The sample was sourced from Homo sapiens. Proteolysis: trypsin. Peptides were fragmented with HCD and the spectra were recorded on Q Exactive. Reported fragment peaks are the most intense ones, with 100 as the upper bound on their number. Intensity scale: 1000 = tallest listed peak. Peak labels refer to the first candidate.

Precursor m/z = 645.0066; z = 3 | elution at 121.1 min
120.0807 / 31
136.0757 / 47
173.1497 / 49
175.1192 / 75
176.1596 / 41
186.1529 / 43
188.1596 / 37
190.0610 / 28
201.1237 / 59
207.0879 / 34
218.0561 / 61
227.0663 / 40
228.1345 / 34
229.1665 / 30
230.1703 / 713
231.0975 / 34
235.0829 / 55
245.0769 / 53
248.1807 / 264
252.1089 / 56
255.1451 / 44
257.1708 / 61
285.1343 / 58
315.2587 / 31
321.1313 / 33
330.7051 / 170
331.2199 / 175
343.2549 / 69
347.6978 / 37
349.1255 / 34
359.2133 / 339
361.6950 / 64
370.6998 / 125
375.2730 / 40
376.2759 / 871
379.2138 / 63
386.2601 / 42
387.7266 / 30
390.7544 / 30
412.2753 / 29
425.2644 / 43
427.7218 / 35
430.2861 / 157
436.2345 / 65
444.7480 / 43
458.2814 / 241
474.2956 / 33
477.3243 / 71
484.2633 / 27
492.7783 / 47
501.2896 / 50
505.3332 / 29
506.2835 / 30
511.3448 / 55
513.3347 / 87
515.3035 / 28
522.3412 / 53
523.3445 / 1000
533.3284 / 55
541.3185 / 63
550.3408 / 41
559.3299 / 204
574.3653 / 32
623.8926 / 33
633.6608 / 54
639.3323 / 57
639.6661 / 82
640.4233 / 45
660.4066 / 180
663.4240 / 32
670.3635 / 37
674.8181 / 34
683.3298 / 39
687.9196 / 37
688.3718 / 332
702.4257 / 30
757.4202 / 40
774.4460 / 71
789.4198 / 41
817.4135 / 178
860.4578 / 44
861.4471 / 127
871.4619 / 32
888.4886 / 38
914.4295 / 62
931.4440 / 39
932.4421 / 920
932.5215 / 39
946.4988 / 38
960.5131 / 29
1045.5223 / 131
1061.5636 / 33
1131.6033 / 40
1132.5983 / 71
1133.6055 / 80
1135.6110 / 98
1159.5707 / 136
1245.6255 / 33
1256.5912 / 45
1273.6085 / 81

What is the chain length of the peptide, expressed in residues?
The peptide has 12 residues.

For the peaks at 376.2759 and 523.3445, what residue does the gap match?
They sit 147.0686 apart, and that matches phenylalanine (F) (residue mass 147.0684).

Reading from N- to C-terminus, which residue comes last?
Lysine, symbol K.

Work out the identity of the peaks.
immonium F at 120.0807, internal-VT at 201.1237, internal-ED-H2O at 227.0663, internal-LN at 228.1345, whole tag at 230.1703, internal-TE at 231.0975, internal-ED at 245.0769, internal-NH at 252.1089, internal-HF at 285.1343, y_3²⁺ at 330.7051, a_1 at 331.2199, b_1 at 359.2133, y_1 at 376.2759, y_4-NH3²⁺ at 379.2138, y_4²⁺ at 387.7266, a_2 at 430.2861, y_5-NH3²⁺ at 436.2345, y_5²⁺ at 444.7480, b_2 at 458.2814, y_6-NH3²⁺ at 492.7783, y_6²⁺ at 501.2896, y_2-H2O at 505.3332, y_2 at 523.3445, b_3-H2O at 541.3185, b_3 at 559.3299, precursor-NH3³⁺ at 639.3323, precursor-NH3³⁺+i at 639.6661, y_3 at 660.4066, b_4-H2O at 670.3635, b_4 at 688.3718, y_4-NH3 at 757.4202, y_4 at 774.4460, a_5 at 789.4198, b_5 at 817.4135, y_5-NH3 at 871.4619, y_5 at 888.4886, b_6-H2O at 914.4295, b_6 at 932.4421, b_7 at 1045.5223, b_8 at 1159.5707, b_9-NH3 at 1256.5912, b_9 at 1273.6085

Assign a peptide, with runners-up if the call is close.
(tmt)-EVTEEDLNNHFK(tmt) (99%)

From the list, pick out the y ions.
y1, y2, y3, y4, y5 and y6.

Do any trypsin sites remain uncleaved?
No missed cleavages.

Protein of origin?
3-hydroxyisobutyryl-CoA hydrolase, mitochondrial (HIBCH, Q6NVY1), residues 366 to 377.

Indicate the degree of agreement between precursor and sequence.
The error is -0.8 ppm relative to the theoretical m/z of 645.0071.